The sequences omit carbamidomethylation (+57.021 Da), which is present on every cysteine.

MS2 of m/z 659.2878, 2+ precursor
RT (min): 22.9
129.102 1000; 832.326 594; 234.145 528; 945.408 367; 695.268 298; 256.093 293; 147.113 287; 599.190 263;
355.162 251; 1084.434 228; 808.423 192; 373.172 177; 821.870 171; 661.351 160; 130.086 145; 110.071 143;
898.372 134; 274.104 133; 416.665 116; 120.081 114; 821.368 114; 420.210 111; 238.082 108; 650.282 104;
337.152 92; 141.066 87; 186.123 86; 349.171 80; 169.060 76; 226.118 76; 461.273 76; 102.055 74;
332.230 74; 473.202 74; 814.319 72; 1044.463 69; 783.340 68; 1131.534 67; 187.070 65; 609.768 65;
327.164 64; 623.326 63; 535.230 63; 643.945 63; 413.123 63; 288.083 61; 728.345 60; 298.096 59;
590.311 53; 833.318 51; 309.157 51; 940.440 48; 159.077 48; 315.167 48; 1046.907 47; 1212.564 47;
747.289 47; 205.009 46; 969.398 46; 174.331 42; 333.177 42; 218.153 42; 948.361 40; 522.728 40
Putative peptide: (ac)-GSSVIHCDADSK (99%)
Modified residues: acetylation on the N-terminus
Mass error: -4.3 ppm
Matched intensity: 69%
Taxon: Homo sapiens
Observed mass: 1316.561 Da
Stretches of unproven order: none
Fragment annotation:
129.102 1000 [y(1)-H2O]; 832.326 594 [y(7)]; 234.145 528 [y(2)]; 945.408 367 [y(8)]; 695.268 298 [y(6)]; 256.093 293 [b(3)-H2O]; 147.113 287 [y(1)]; 599.190 263 [?];
355.162 251 [b(4)-H2O]; 1084.434 228 [b(10)]; 808.423 192 [?]; 373.172 177 [b(4)]; 821.870 171 [?]; 661.351 160 [?]; 130.086 145 [y(1)-NH3]; 110.071 143 [immonium H];
898.372 134 [b(8)]; 274.104 133 [b(3)]; 416.665 116 [y(7)++]; 120.081 114 [?]; 821.368 114 [?]; 420.210 111 [y(4)]; 238.082 108 [?]; 650.282 104 [parent-H2O++];
337.152 92 [?]; 141.066 87 [?]; 186.123 86 [?]; 349.171 80 [y(3)]; 169.060 76 [b(2)-H2O]; 226.118 76 [?]; 461.273 76 [?]; 102.055 74 [?];
332.230 74 [?]; 473.202 74 [y(8)++]; 814.319 72 [y(7)-H2O]; 1044.463 69 [y(9)]; 783.340 68 [b(7)]; 1131.534 67 [?]; 187.070 65 [b(2)]; 609.768 65 [y(11)++];
327.164 64 [?]; 623.326 63 [b(6)]; 535.230 63 [y(5)]; 643.945 63 [?]; 413.123 63 [HCD internal]; 288.083 61 [?]; 728.345 60 [?]; 298.096 59 [HC internal];
590.311 53 [?]; 833.318 51 [?]; 309.157 51 [?]; 940.440 48 [?]; 159.077 48 [a(2)]; 315.167 48 [?]; 1046.907 47 [?]; 1212.564 47 [?];
747.289 47 [?]; 205.009 46 [?]; 969.398 46 [b(9)]; 174.331 42 [?]; 333.177 42 [?]; 218.153 42 [?]; 948.361 40 [?]; 522.728 40 [?]

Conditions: Sample organism: Homo sapiens. For digestion, trypsin was used. Acquired with HCD fragmentation.